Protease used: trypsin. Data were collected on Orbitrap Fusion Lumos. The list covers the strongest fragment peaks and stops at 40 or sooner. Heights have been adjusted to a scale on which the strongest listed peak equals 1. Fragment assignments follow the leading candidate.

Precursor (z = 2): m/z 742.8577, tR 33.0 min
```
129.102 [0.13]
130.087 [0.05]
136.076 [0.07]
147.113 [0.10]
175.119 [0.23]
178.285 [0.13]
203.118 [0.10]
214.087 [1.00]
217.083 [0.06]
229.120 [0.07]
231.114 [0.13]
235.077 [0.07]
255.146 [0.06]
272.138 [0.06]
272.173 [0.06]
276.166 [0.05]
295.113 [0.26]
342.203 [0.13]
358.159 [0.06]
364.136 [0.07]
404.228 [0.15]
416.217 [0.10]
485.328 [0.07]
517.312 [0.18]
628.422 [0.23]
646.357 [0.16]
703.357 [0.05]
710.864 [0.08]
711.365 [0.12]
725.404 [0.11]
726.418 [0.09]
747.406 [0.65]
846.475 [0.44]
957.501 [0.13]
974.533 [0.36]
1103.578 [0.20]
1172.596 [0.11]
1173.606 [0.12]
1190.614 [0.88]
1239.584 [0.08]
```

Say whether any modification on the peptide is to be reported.
Yes, namely oxidation on M2.

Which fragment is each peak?
| m/z | ion |
|---|---|
| 175.119 | y1 |
| 276.166 | y2 |
| 404.228 | y3 |
| 517.312 | y4 |
| 646.357 | y5 |
| 747.406 | y6 |
| 846.475 | y7 |
| 974.533 | y8 |
| 1103.578 | y9 |
| 1190.614 | y10 |
| 295.113 | b2 |
| 957.501 | y8-17 |
| 1172.596 | y10-18 |
| 231.114 | b2-64 |
| 364.136 | b3-18 |
| 710.864 | parent-64^2 |
| 217.083 | int(SE) |
| 235.077 | int(M(ox)S) |
| 711.365 | parent-64^2 iso1 |
| 1173.606 | y10-18 iso1 |

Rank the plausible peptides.
#1 FM(ox)SEQVTEIQTR 99%

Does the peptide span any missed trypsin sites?
No.

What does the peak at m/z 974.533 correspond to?
The peak at m/z 974.533 is assigned to y8, which represents the last 8 residues (QVTEIQTR), charge 1+.

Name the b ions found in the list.
b2.

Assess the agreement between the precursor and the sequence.
Computed m/z 742.8561, giving +2.1 ppm error.